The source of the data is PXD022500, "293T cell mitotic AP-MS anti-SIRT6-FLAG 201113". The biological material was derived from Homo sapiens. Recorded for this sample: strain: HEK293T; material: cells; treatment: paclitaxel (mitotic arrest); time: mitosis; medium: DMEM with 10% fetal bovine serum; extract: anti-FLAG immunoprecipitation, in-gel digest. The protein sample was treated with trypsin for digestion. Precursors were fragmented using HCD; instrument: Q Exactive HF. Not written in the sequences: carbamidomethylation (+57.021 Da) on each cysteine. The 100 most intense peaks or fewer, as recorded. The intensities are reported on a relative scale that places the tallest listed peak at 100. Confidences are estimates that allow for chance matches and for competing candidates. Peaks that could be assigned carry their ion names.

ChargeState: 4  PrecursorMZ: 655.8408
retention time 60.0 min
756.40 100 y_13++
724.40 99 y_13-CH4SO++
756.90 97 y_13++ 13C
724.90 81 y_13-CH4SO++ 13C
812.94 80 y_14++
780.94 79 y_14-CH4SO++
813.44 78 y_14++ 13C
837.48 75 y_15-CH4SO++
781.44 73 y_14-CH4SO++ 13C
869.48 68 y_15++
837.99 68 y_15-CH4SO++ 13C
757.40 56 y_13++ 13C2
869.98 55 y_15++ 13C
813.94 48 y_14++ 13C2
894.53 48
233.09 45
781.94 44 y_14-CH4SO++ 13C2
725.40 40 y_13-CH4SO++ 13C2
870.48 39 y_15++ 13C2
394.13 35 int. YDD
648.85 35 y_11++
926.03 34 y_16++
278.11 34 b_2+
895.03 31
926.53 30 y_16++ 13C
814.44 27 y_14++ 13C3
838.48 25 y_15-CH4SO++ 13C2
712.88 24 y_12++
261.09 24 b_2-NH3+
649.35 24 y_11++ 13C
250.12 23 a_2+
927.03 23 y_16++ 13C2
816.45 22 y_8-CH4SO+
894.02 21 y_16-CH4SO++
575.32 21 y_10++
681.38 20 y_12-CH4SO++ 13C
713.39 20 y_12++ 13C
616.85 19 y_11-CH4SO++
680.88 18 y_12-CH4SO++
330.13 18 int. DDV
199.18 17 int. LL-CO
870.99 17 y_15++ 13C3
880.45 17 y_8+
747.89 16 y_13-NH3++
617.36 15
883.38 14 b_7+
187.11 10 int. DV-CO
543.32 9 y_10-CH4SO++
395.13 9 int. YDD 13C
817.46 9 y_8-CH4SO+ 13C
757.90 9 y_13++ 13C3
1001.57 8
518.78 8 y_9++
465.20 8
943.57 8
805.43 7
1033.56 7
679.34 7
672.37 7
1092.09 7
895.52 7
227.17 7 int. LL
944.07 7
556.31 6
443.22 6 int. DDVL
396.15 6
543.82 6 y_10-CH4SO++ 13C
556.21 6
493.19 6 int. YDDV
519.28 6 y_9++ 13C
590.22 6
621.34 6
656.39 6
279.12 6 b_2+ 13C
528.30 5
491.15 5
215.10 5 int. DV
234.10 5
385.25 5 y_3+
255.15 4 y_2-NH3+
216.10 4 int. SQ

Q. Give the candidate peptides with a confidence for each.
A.
* YNYDDVLLLSQFIRPHGGM(ox)LPR (confidence 0.99)